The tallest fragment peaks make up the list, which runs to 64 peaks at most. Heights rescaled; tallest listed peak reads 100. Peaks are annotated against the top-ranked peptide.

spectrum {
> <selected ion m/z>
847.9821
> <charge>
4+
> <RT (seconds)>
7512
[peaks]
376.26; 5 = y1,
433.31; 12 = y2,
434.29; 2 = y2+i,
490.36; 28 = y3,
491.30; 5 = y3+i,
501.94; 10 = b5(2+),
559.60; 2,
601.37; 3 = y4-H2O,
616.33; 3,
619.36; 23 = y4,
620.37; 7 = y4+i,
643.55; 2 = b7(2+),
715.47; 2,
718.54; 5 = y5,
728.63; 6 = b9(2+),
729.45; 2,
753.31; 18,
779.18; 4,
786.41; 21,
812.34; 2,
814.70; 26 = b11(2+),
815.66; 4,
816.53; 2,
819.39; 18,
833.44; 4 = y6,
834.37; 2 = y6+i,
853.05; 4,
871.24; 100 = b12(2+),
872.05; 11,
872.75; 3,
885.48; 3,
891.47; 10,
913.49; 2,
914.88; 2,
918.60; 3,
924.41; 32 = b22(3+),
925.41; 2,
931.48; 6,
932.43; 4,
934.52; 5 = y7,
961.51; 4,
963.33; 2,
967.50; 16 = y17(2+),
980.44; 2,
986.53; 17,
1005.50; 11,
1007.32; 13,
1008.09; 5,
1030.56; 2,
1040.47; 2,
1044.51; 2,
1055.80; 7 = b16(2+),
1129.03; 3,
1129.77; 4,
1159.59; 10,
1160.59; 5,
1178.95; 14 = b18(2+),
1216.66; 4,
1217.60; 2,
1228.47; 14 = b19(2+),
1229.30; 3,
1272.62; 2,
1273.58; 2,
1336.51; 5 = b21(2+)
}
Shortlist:
* (tmt)-SQLSK(tmt)PWGITALPSGQFVVTDVEGGK(tmt): secure, 99%
Mods: a TMT 6/10/11-plex tag on the N-terminus, a TMT 6/10/11-plex tag on K5 and a TMT 6/10/11-plex tag on K26 | Calculated mass: 3387.9011 Da | Bonds covered: 14 of 25 | From protein: E3 ubiquitin-protein ligase TRIM32 (TRIM32, Q13049) | Protein positions: 467-492 | Residues whose order the peaks leave open: S1-K5, P6-W7, G8-I9, T10-A11, P13-Q16, F17-V18

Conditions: Species of origin: Homo sapiens. Recorded for this sample: fraction: 5. Digestion was done with trypsin. Fragmentation: CID; instrument: Orbitrap Fusion Lumos. Fragment masses are of low resolution, good to about 0.5 m/z.